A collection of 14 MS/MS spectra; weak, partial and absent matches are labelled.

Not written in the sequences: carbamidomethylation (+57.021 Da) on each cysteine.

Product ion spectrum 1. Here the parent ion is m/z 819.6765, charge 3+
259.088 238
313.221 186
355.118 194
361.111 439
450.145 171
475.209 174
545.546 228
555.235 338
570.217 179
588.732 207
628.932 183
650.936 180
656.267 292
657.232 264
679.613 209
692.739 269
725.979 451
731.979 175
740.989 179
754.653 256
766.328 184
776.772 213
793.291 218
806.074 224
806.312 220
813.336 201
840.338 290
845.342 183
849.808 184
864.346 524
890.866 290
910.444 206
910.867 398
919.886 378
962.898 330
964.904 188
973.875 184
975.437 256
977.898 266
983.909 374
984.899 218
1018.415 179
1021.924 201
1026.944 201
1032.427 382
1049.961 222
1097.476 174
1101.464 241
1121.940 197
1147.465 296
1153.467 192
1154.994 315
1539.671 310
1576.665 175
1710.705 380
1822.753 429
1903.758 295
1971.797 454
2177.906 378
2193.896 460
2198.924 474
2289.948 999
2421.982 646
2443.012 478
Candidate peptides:
  EENLSMHQM(+15.99)LDQTLLELNNM, carrying a calcium ion in place of two protons (+37.947 Da) at an undetermined site | 0.30
Matched peaks:
259.088 238 b2
313.221 186 ?
355.118 194 b3-H2O
361.111 439 y3-NH3
450.145 171 ?
475.209 174 ?
545.546 228 ?
555.235 338 b5-H2O
570.217 179 ?
588.732 207 ?
628.932 183 ?
650.936 180 ?
656.267 292 ?
657.232 264 ?
679.613 209 ?
692.739 269 ?
725.979 451 ?
731.979 175 ?
740.989 179 ?
754.653 256 ?
766.328 184 ?
776.772 213 ?
793.291 218 ?
806.074 224 ?
806.312 220 b13²⁺
813.336 201 ?
840.338 290 ?
845.342 183 ?
849.808 184 ?
864.346 524 ?
890.866 290 ?
910.444 206 ?
910.867 398 b15-NH3²⁺
919.886 378 ?
962.898 330 ?
964.904 188 ?
973.875 184 ?
975.437 256 ?
977.898 266 y16-NH3²⁺
983.909 374 b16²⁺
984.899 218 ?
1018.415 179 ?
1021.924 201 ?
1026.944 201 ?
1032.427 382 ?
1049.961 222 ?
1097.476 174 b18²⁺
1101.464 241 ?
1121.940 197 ?
1147.465 296 ?
1153.467 192 ?
1154.994 315 ?
1539.671 310 ?
1576.665 175 ?
1710.705 380 ?
1822.753 429 ?
1903.758 295 ?
1971.797 454 y16
2177.906 378 ?
2193.896 460 b18
2198.924 474 y18
2289.948 999 b19-H2O
2421.982 646 ?
2443.012 478 ?

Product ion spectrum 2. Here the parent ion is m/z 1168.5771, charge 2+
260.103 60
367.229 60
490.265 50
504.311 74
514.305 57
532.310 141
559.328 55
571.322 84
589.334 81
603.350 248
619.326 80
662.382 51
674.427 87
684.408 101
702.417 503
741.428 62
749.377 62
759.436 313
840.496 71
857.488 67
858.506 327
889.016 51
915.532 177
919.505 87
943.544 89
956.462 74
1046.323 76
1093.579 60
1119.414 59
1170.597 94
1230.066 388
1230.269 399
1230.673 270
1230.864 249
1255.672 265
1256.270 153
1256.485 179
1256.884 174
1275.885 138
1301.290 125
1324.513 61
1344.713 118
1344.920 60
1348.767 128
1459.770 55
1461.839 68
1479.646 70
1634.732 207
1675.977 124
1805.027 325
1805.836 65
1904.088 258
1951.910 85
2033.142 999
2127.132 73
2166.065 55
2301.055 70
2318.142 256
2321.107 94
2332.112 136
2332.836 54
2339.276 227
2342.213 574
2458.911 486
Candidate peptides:
  GITIFAVGVGNAN(+0.98)QDELETMAGK | 0.25
  GITIFAVGVGN(+0.98)ANQDELETMAGK | 0.20
  GITIFAVGVGNANQ(+0.98)DELETMAGK | 0.10
The peaks do not settle the modification site.
Matched peaks, assuming the first:
260.103 60 ?
367.229 60 b4-H2O
490.265 50 ?
504.311 74 ?
514.305 57 b5-H2O
532.310 141 b5
559.328 55 ?
571.322 84 ?
589.334 81 ?
603.350 248 b6
619.326 80 ?
662.382 51 ?
674.427 87 a7
684.408 101 b7-H2O
702.417 503 b7
741.428 62 b8-H2O
749.377 62 y7
759.436 313 b8
840.496 71 b9-H2O
857.488 67 ?
858.506 327 b9
889.016 51 ?
915.532 177 b10
919.505 87 ?
943.544 89 ?
956.462 74 ?
1046.323 76 ?
1093.579 60 ?
1119.414 59 ?
1170.597 94 ?
1230.066 388 ?
1230.269 399 ?
1230.673 270 ?
1230.864 249 ?
1255.672 265 ?
1256.270 153 ?
1256.485 179 ?
1256.884 174 ?
1275.885 138 ?
1301.290 125 ?
1324.513 61 ?
1344.713 118 ?
1344.920 60 ?
1348.767 128 ?
1459.770 55 ?
1461.839 68 ?
1479.646 70 ?
1634.732 207 y16
1675.977 124 ?
1805.027 325 ?
1805.836 65 ?
1904.088 258 ?
1951.910 85 y19
2033.142 999 ?
2127.132 73 ?
2166.065 55 y21
2301.055 70 ?
2318.142 256 ?
2321.107 94 ?
2332.112 136 ?
2332.836 54 ?
2339.276 227 ?
2342.213 574 ?
2458.911 486 ?

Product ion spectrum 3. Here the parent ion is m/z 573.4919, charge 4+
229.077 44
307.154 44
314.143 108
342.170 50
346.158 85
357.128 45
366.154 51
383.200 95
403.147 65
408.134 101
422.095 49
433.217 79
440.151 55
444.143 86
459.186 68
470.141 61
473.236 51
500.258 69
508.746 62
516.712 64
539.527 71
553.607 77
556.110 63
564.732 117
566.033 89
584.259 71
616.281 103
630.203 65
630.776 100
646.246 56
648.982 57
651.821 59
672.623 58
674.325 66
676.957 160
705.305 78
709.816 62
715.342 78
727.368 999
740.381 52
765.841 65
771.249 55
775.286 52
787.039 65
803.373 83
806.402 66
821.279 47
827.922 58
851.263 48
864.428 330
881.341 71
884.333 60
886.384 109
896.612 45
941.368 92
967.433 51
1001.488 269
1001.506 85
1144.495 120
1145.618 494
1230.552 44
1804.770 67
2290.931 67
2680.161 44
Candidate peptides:
  MMSHCNLWDN(+0.98)HHPETPQR | 0.50
  MMSHCN(+0.98)LWDNHHPETPQR | 0.30
The peaks do not settle the modification site.
Matched peaks, assuming the first:
229.077 44 ?
307.154 44 ?
314.143 108 ?
342.170 50 ?
346.158 85 ?
357.128 45 ?
366.154 51 ?
383.200 95 y3-NH3
403.147 65 ?
408.134 101 ?
422.095 49 ?
433.217 79 ?
440.151 55 ?
444.143 86 ?
459.186 68 ?
470.141 61 ?
473.236 51 ?
500.258 69 ?
508.746 62 ?
516.712 64 ?
539.527 71 ?
553.607 77 ?
556.110 63 ?
564.732 117 ?
566.033 89 ?
584.259 71 ?
616.281 103 ?
630.203 65 ?
630.776 100 ?
646.246 56 ?
648.982 57 ?
651.821 59 ?
672.623 58 ?
674.325 66 ?
676.957 160 y16³⁺
705.305 78 ?
709.816 62 ?
715.342 78 ?
727.368 999 y6
740.381 52 ?
765.841 65 ?
771.249 55 ?
775.286 52 ?
787.039 65 ?
803.373 83 ?
806.402 66 ?
821.279 47 ?
827.922 58 ?
851.263 48 ?
864.428 330 y7
881.341 71 ?
884.333 60 ?
886.384 109 ?
896.612 45 ?
941.368 92 ?
967.433 51 ?
1001.488 269 y8
1001.506 85 ?
1144.495 120 ?
1145.618 494 ?
1230.552 44 ?
1804.770 67 y14
2290.931 67 p
2680.161 44 ?

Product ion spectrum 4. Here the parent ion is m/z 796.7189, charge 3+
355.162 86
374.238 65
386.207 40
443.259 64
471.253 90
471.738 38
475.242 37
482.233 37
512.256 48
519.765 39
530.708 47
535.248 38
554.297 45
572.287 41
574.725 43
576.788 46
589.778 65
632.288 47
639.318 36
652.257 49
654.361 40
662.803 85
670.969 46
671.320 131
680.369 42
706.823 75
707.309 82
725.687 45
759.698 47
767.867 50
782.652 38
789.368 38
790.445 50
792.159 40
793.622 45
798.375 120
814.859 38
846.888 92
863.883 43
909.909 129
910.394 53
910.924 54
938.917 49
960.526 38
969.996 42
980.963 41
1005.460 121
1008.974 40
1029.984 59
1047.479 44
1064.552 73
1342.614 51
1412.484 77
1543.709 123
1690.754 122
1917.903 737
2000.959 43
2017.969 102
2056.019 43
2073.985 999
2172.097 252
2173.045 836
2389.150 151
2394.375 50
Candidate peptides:
  SQVGVVQFSDYN(+0.98)REEFQLNK | 0.50
  SQVGVVQFSDYNREEFQ(+0.98)LNK | 0.30
  SQVGVVQFSDYNREEFQLN(+0.98)K | 0.05
The peaks do not settle the modification site.
Matched peaks, assuming the first:
355.162 86 b4-NH3
374.238 65 y3
386.207 40 ?
443.259 64 a5
471.253 90 b5
471.738 38 ?
475.242 37 ?
482.233 37 ?
512.256 48 ?
519.765 39 ?
530.708 47 ?
535.248 38 ?
554.297 45 ?
572.287 41 ?
574.725 43 ?
576.788 46 ?
589.778 65 ?
632.288 47 ?
639.318 36 ?
652.257 49 ?
654.361 40 ?
662.803 85 y10-NH3²⁺
670.969 46 ?
671.320 131 y10²⁺
680.369 42 b7-H2O
706.823 75 ?
707.309 82 ?
725.687 45 ?
759.698 47 ?
767.867 50 ?
782.652 38 ?
789.368 38 ?
790.445 50 ?
792.159 40 ?
793.622 45 ?
798.375 120 ?
814.859 38 ?
846.888 92 ?
863.883 43 ?
909.909 129 y14²⁺
910.394 53 ?
910.924 54 ?
938.917 49 ?
960.526 38 ?
969.996 42 ?
980.963 41 ?
1005.460 121 ?
1008.974 40 y16²⁺
1029.984 59 ?
1047.479 44 ?
1064.552 73 ?
1342.614 51 ?
1412.484 77 ?
1543.709 123 y12
1690.754 122 y13
1917.903 737 y15
2000.959 43 ?
2017.969 102 ?
2056.019 43 ?
2073.985 999 y17
2172.097 252 ?
2173.045 836 y18
2389.150 151 ?
2394.375 50 ?

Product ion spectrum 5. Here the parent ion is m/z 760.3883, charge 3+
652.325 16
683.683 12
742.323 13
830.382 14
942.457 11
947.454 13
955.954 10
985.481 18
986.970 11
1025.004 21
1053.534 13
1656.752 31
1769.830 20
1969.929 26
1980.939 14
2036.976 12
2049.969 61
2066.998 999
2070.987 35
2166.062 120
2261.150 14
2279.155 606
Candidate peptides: none found

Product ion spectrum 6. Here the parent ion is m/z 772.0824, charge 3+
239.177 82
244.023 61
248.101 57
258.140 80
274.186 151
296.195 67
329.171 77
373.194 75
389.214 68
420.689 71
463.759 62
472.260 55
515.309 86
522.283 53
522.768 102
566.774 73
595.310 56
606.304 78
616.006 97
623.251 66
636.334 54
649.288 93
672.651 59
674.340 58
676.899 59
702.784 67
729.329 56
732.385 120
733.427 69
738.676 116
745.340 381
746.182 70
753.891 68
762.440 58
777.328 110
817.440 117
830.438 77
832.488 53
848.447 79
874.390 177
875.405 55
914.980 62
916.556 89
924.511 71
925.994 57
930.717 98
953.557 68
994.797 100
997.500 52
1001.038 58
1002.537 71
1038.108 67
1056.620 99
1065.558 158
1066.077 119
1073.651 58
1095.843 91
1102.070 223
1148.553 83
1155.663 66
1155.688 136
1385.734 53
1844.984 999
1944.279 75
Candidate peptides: no peptide assigned

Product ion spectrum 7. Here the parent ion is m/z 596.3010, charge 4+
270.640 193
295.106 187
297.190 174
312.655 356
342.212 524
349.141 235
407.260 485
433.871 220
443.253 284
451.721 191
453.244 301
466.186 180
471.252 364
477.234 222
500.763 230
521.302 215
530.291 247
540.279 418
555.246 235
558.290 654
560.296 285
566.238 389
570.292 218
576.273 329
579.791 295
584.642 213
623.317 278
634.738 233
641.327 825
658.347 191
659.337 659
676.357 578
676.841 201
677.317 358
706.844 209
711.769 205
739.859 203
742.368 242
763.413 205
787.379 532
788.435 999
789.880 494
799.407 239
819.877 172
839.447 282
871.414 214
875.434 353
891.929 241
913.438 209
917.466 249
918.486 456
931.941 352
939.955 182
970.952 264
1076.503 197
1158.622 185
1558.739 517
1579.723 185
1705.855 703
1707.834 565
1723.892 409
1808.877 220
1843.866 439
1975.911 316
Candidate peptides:
  KVNESTQNWHQLEN(-17.03)IGNFIK | 0.45
  KVNESTQNWHQLENIGN(-17.03)FIK | 0.20
The peaks do not settle the modification site.
Matched peaks, assuming the first:
270.640 193 b5-H2O²⁺
295.106 187 ?
297.190 174 ?
312.655 356 ?
342.212 524 b3
349.141 235 ?
407.260 485 y3
433.871 220 ?
443.253 284 ?
451.721 191 ?
453.244 301 b4-H2O
466.186 180 ?
471.252 364 b4
477.234 222 ?
500.763 230 ?
521.302 215 y4
530.291 247 a5
540.279 418 b5-H2O
555.246 235 ?
558.290 654 b5
560.296 285 ?
566.238 389 ?
570.292 218 ?
576.273 329 ?
579.791 295 ?
584.642 213 ?
623.317 278 ?
634.738 233 ?
641.327 825 b6-H2O
658.347 191 ?
659.337 659 b6
676.357 578 ?
676.841 201 ?
677.317 358 ?
706.844 209 ?
711.769 205 ?
739.859 203 ?
742.368 242 ?
763.413 205 ?
787.379 532 b7
788.435 999 y7
789.880 494 y13-NH3²⁺
799.407 239 ?
819.877 172 ?
839.447 282 ?
871.414 214 ?
875.434 353 ?
891.929 241 ?
913.438 209 ?
917.466 249 y8
918.486 456 ?
931.941 352 ?
939.955 182 ?
970.952 264 ?
1076.503 197 ?
1158.622 185 y10
1558.739 517 ?
1579.723 185 ?
1705.855 703 y14-H2O
1707.834 565 ?
1723.892 409 ?
1808.877 220 ?
1843.866 439 b16-H2O
1975.911 316 b17

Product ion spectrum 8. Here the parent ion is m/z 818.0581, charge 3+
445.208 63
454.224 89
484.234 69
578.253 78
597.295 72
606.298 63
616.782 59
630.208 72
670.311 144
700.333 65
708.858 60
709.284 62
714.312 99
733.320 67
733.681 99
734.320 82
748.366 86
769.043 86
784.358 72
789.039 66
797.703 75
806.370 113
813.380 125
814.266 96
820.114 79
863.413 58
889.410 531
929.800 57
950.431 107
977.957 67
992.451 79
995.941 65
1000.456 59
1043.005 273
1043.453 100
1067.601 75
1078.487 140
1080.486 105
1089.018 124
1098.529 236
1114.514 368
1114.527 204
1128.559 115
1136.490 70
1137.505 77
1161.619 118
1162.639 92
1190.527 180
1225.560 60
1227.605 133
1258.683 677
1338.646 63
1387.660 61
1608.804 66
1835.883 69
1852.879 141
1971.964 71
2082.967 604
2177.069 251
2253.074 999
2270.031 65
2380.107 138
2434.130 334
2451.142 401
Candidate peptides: unknown

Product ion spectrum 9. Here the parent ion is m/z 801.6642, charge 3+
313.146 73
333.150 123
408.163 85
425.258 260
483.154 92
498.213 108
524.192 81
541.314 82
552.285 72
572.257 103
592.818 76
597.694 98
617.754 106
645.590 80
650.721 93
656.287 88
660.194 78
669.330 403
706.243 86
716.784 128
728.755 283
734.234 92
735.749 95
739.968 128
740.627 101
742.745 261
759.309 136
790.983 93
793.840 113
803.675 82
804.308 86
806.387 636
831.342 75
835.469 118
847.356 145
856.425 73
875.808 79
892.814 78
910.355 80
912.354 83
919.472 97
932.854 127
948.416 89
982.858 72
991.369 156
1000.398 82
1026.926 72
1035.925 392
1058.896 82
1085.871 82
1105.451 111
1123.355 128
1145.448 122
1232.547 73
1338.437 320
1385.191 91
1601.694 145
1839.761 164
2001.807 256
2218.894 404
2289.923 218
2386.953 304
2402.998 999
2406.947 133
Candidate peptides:
  NAFACFDEEASGFIHEDHLR, carrying a calcium ion in place of two protons (+37.947 Da) at an undetermined site | 0.40
Matched peaks:
313.146 73 ?
333.150 123 b3
408.163 85 ?
425.258 260 y3
483.154 92 ?
498.213 108 ?
524.192 81 ?
541.314 82 ?
552.285 72 ?
572.257 103 ?
592.818 76 ?
597.694 98 ?
617.754 106 ?
645.590 80 ?
650.721 93 ?
656.287 88 ?
660.194 78 ?
669.330 403 y5
706.243 86 ?
716.784 128 ?
728.755 283 ?
734.234 92 ?
735.749 95 ?
739.968 128 y18³⁺
740.627 101 ?
742.745 261 ?
759.309 136 ?
790.983 93 ?
793.840 113 ?
803.675 82 ?
804.308 86 ?
806.387 636 y6
831.342 75 ?
835.469 118 ?
847.356 145 ?
856.425 73 ?
875.808 79 ?
892.814 78 ?
910.355 80 ?
912.354 83 ?
919.472 97 y7
932.854 127 ?
948.416 89 ?
982.858 72 ?
991.369 156 ?
1000.398 82 y16²⁺
1026.926 72 ?
1035.925 392 y17²⁺
1058.896 82 ?
1085.871 82 ?
1105.451 111 ?
1123.355 128 ?
1145.448 122 ?
1232.547 73 ?
1338.437 320 ?
1385.191 91 ?
1601.694 145 ?
1839.761 164 y15
2001.807 256 ?
2218.894 404 ?
2289.923 218 ?
2386.953 304 ?
2402.998 999 ?
2406.947 133 ?

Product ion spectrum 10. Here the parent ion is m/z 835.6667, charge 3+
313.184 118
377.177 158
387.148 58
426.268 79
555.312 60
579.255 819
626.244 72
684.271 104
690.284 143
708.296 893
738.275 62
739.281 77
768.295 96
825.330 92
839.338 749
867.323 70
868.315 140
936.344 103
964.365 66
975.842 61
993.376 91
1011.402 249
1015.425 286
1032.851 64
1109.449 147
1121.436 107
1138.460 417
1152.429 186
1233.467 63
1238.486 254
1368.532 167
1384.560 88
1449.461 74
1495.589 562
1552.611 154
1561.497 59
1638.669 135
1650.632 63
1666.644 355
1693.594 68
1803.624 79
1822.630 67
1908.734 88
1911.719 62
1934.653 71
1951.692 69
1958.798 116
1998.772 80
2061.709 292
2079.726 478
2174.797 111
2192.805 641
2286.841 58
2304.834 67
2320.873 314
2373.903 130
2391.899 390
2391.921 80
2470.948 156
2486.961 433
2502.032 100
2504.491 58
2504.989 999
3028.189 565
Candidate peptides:
  IAQLEEELEEEQGNM(+15.99)EAMSDR with a calcium ion in place of two protons (+37.947 Da) (unlocalised) | 0.40
Matched peaks:
313.184 118 b3
377.177 158 y3
387.148 58 EEQ internal
426.268 79 b4
555.312 60 b5
579.255 819 y5
626.244 72 ?
684.271 104 ?
690.284 143 y6-H2O
708.296 893 y6
738.275 62 ?
739.281 77 ?
768.295 96 ?
825.330 92 ?
839.338 749 ?
867.323 70 ?
868.315 140 ?
936.344 103 ?
964.365 66 ?
975.842 61 y16²⁺
993.376 91 ?
1011.402 249 ?
1015.425 286 ?
1032.851 64 ?
1109.449 147 ?
1121.436 107 ?
1138.460 417 ?
1152.429 186 y19-NH3²⁺
1233.467 63 ?
1238.486 254 ?
1368.532 167 ?
1384.560 88 ?
1449.461 74 ?
1495.589 562 ?
1552.611 154 ?
1561.497 59 ?
1638.669 135 ?
1650.632 63 ?
1666.644 355 ?
1693.594 68 ?
1803.624 79 y15-H2O
1822.630 67 ?
1908.734 88 b16-H2O
1911.719 62 ?
1934.653 71 ?
1951.692 69 ?
1958.798 116 ?
1998.772 80 ?
2061.709 292 y17-H2O
2079.726 478 y17
2174.797 111 y18-H2O
2192.805 641 y18
2286.841 58 ?
2304.834 67 ?
2320.873 314 y19
2373.903 130 y20-H2O
2391.899 390 ?
2391.921 80 y20
2470.948 156 ?
2486.961 433 ?
2502.032 100 ?
2504.491 58 ?
2504.989 999 p
3028.189 565 ?

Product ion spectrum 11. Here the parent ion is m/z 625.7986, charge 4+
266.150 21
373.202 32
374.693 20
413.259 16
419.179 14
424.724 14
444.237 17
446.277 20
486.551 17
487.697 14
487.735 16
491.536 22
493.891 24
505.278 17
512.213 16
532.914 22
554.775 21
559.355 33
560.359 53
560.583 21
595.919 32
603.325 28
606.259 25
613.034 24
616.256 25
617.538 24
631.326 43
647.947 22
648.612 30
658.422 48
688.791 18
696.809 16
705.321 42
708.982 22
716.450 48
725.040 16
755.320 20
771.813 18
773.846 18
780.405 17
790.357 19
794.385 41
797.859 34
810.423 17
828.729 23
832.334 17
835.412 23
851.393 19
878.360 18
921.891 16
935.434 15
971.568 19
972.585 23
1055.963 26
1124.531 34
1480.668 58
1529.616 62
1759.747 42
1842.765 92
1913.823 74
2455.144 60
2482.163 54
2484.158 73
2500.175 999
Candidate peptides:
  TRPEFYLNSHMDQQGVISAIR with a calcium ion in place of two protons (+37.947 Da); the site is not settled | 0.90
Matched peaks:
266.150 21 ?
373.202 32 ?
374.693 20 ?
413.259 16 y8-H2O²⁺
419.179 14 ?
424.724 14 ?
444.237 17 ?
446.277 20 y4
486.551 17 ?
487.697 14 ?
487.735 16 ?
491.536 22 ?
493.891 24 y13³⁺
505.278 17 ?
512.213 16 ?
532.914 22 ?
554.775 21 b9²⁺
559.355 33 y5
560.359 53 ?
560.583 21 ?
595.919 32 b14³⁺
603.325 28 a5
606.259 25 ?
613.034 24 ?
616.256 25 ?
617.538 24 ?
631.326 43 b5
647.947 22 b16³⁺
648.612 30 ?
658.422 48 y6
688.791 18 ?
696.809 16 y12²⁺
705.321 42 ?
708.982 22 ?
716.450 48 ?
725.040 16 ?
755.320 20 ?
771.813 18 ?
773.846 18 ?
780.405 17 ?
790.357 19 ?
794.385 41 b6
797.859 34 ?
810.423 17 ?
828.729 23 ?
832.334 17 ?
835.412 23 ?
851.393 19 ?
878.360 18 ?
921.891 16 b15²⁺
935.434 15 y16²⁺
971.568 19 y9
972.585 23 ?
1055.963 26 ?
1124.531 34 y10
1480.668 58 ?
1529.616 62 b12
1759.747 42 ?
1842.765 92 b15
1913.823 74 ?
2455.144 60 ?
2482.163 54 ?
2484.158 73 ?
2500.175 999 p

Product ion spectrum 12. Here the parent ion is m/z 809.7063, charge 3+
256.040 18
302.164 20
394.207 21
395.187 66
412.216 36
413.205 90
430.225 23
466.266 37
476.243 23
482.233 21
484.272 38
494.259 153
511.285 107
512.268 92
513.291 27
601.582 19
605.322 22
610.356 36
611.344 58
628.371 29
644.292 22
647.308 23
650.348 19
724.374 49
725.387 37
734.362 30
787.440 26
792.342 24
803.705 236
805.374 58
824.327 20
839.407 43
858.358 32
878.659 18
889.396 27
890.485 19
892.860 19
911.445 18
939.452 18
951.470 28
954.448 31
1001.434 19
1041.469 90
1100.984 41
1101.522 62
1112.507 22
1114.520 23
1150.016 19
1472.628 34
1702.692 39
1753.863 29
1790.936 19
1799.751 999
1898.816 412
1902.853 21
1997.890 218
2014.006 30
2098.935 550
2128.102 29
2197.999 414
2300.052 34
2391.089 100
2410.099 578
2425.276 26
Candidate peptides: no peptide assigned

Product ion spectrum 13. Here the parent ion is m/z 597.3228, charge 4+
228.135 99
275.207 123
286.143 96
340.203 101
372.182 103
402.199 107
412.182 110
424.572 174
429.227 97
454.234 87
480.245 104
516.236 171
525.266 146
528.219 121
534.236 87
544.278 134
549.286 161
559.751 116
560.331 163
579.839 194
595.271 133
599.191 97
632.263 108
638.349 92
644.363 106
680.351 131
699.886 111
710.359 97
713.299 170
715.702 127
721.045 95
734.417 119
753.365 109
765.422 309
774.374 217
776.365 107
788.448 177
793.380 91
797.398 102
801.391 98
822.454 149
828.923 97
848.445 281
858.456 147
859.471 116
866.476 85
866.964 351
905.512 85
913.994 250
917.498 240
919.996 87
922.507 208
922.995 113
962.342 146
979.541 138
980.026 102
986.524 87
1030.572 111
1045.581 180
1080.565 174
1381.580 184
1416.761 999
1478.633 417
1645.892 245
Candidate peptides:
  IISNN(+0.98)LSNIEELKEIDADVKK | 0.45
  IISNNLSN(+0.98)IEELKEIDADVKK | 0.25
  IISN(+0.98)NLSNIEELKEIDADVKK | 0.20
The peaks do not settle the modification site.
Matched peaks, assuming the first:
228.135 99 ?
275.207 123 y2
286.143 96 ADV internal
340.203 101 ?
372.182 103 ?
402.199 107 ?
412.182 110 ?
424.572 174 ?
429.227 97 ?
454.234 87 ?
480.245 104 ?
516.236 171 ?
525.266 146 b5-H2O
528.219 121 ?
534.236 87 ?
544.278 134 ?
549.286 161 ?
559.751 116 ?
560.331 163 y5
579.839 194 y10²⁺
595.271 133 ?
599.191 97 ?
632.263 108 ?
638.349 92 b6-H2O
644.363 106 y11²⁺
680.351 131 ?
699.886 111 y12-H2O²⁺
710.359 97 ?
713.299 170 ?
715.702 127 ?
721.045 95 ?
734.417 119 ?
753.365 109 ?
765.422 309 y13²⁺
774.374 217 ?
776.365 107 ?
788.448 177 y7
793.380 91 ?
797.398 102 ?
801.391 98 ?
822.454 149 y14²⁺
828.923 97 ?
848.445 281 ?
858.456 147 ?
859.471 116 ?
866.476 85 ?
866.964 351 ?
905.512 85 ?
913.994 250 y16-NH3²⁺
917.498 240 y8
919.996 87 ?
922.507 208 y16²⁺
922.995 113 ?
962.342 146 ?
979.541 138 ?
980.026 102 y17²⁺
986.524 87 ?
1030.572 111 ?
1045.581 180 y9
1080.565 174 y19²⁺
1381.580 184 ?
1416.761 999 y12
1478.633 417 ?
1645.892 245 ?

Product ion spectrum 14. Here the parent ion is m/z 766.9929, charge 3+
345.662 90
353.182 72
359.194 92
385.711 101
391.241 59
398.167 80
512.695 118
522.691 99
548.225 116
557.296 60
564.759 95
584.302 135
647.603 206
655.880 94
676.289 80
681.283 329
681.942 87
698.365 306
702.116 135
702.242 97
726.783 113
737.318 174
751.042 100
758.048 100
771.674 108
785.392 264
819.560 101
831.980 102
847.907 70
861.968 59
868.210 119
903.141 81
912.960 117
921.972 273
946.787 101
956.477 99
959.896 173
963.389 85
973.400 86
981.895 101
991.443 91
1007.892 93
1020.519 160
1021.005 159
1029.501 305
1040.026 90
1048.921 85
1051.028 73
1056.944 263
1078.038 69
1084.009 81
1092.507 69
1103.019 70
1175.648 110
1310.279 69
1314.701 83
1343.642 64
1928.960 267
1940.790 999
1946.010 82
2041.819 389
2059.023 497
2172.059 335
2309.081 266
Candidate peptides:
  SVATPEGECSMDDLSFYVNR + a sodium ion in place of a proton (+21.982 Da) (site open) | 0.40
Matched peaks:
345.662 90 ?
353.182 72 ?
359.194 92 b4
385.711 101 ?
391.241 59 ?
398.167 80 ?
512.695 118 ?
522.691 99 ?
548.225 116 ?
557.296 60 ?
564.759 95 y9²⁺
584.302 135 ?
647.603 206 ?
655.880 94 ?
676.289 80 ?
681.283 329 y17³⁺
681.942 87 ?
698.365 306 y5
702.116 135 ?
702.242 97 ?
726.783 113 ?
737.318 174 ?
751.042 100 ?
758.048 100 ?
771.674 108 ?
785.392 264 y6
819.560 101 ?
831.980 102 ?
847.907 70 ?
861.968 59 ?
868.210 119 ?
903.141 81 ?
912.960 117 ?
921.972 273 ?
946.787 101 ?
956.477 99 ?
959.896 173 ?
963.389 85 ?
973.400 86 ?
981.895 101 ?
991.443 91 ?
1007.892 93 ?
1020.519 160 ?
1021.005 159 ?
1029.501 305 ?
1040.026 90 ?
1048.921 85 ?
1051.028 73 ?
1056.944 263 y18²⁺
1078.038 69 ?
1084.009 81 ?
1092.507 69 ?
1103.019 70 ?
1175.648 110 ?
1310.279 69 ?
1314.701 83 ?
1343.642 64 ?
1928.960 267 ?
1940.790 999 y16
1946.010 82 ?
2041.819 389 y17
2059.023 497 ?
2172.059 335 ?
2309.081 266 ?

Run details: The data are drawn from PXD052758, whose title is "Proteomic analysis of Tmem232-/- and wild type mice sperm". The sample material stems from Mus musculus. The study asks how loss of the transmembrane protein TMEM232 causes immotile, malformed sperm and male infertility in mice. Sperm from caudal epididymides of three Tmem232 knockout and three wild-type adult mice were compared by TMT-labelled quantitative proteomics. Enzyme: trypsin. Acquisition instrument: timsTOF Pro. Peaks come from MaxQuant's processed lists, in which most multiply charged fragments are given as 1+.